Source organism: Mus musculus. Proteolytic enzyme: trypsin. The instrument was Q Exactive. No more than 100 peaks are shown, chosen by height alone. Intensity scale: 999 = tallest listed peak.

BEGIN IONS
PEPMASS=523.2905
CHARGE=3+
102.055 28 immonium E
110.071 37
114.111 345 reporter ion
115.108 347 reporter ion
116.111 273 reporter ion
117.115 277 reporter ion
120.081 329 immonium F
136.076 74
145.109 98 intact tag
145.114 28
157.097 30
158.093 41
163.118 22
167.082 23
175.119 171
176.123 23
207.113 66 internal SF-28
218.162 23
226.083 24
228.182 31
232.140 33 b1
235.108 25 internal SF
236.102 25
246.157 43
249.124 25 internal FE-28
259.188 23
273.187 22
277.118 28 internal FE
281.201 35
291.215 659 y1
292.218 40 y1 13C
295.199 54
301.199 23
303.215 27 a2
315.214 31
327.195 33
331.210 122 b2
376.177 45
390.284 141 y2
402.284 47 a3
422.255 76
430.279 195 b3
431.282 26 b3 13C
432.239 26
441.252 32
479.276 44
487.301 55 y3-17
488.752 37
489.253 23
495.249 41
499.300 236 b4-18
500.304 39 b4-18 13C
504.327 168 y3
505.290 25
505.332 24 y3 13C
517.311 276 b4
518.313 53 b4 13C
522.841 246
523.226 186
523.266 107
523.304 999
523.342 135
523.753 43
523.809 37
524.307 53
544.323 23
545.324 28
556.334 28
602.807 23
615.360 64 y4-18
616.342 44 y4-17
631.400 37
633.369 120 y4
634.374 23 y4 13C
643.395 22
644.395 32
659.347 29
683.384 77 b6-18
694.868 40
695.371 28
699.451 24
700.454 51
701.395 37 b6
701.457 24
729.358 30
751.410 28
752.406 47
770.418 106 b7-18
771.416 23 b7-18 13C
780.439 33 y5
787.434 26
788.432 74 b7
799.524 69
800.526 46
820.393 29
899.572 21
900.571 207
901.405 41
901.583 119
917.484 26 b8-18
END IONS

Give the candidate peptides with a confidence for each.
(itraq4)-SVVSPSSFENVK(itraq4) (confident, 99%)

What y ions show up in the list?
y1, y2, y3, y4 and y5.

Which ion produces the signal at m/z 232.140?
That's b1 at m/z 232.140, in other words the first residue (S), charge 1+.

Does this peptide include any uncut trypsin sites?
The peptide contains none.